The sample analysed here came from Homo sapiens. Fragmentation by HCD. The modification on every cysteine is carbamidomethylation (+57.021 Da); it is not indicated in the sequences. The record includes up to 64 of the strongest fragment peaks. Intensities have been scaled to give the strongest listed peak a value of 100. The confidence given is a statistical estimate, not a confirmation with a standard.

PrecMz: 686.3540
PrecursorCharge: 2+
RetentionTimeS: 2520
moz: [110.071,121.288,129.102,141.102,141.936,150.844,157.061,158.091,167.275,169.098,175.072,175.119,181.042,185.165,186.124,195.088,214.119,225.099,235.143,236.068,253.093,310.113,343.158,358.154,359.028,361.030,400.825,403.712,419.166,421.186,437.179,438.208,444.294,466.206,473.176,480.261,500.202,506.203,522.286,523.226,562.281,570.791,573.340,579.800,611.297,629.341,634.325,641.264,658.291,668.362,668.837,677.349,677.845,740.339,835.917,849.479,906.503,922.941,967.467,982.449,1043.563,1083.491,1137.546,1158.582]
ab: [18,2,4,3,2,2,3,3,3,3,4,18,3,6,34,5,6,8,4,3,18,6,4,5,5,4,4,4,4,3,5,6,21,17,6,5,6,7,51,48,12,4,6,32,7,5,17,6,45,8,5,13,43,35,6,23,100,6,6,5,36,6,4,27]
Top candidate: NVDHGYLEGLVR
Estimated probability: 0.99
Modified residues: none
Theoretical neutral mass: 1370.6943 Da
Precursor mass error: -0.6 ppm
Intensity explained: 69%
From protein: V-type proton ATPase subunit d 2 (ATP6V0D2, Q8N8Y2)
Position in protein: 10-21
Protein's organism: Homo sapiens
Observed mass: 1370.693 Da
Identified fragments: 110.071: immonium H, 158.091: y1-NH3, 175.119: y1, 186.124: a2, 195.088: int HG, 214.119: b2, 225.099: int DH-CO, 253.093: int DH, 310.113: int DHG, 358.154: int HGY, 438.208: a4, 444.294: y4, 466.206: b4, 473.176: int DHGY, 506.203: b5-NH3, 522.286: y9++, 523.226: b5, 570.791: y10-H2O++, 573.340: y5, 579.800: y10++, 629.341: y11++, 677.349: precursor-H2O++, 677.845: precursor-NH3++, 849.479: y7, 906.503: y8, 1043.563: y9, 1158.582: y10